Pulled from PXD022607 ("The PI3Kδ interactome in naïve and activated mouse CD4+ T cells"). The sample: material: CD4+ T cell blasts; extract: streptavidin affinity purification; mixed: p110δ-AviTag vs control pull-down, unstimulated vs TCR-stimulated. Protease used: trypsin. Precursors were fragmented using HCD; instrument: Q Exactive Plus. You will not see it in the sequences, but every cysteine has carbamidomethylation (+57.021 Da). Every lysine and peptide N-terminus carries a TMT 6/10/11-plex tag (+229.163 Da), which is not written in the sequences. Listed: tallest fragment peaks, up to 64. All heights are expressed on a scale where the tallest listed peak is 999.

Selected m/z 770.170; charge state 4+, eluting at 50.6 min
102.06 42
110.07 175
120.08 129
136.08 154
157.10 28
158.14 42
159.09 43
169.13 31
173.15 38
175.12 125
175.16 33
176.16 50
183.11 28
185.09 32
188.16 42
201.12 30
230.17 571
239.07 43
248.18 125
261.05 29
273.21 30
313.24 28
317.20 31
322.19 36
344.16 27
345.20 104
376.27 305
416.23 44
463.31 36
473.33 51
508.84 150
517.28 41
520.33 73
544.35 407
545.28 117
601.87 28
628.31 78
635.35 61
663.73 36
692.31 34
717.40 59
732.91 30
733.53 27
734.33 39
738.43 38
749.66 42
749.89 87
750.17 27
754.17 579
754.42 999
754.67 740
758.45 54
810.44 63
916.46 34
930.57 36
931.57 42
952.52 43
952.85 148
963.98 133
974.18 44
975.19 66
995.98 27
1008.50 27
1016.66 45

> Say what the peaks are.
754.42 p-64^4 isotope | 754.67 p-64^4 2nd isotope | 754.17 p-64^4 | 230.17 cleaved tag | 544.35 y5^2 | 376.27 y1 | 508.84 y4^2 | 545.28 b3 | 345.20 b1 | 628.31 b4-64 | 758.45 y9^2 | 1016.66 y4 | 416.23 b2 | 159.09 immonium W | 102.06 immonium E | 517.28 a3 | 692.31 b4 | 317.20 a1 | 601.87 y6^2 | 995.98 b14^2 | 733.53 y2

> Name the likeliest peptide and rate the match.
DAEM[Oxidation]PATEKDLAEDAPWKK [secure]

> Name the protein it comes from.
Filamin-A (Flna, Q8BTM8), residues 25 to 43.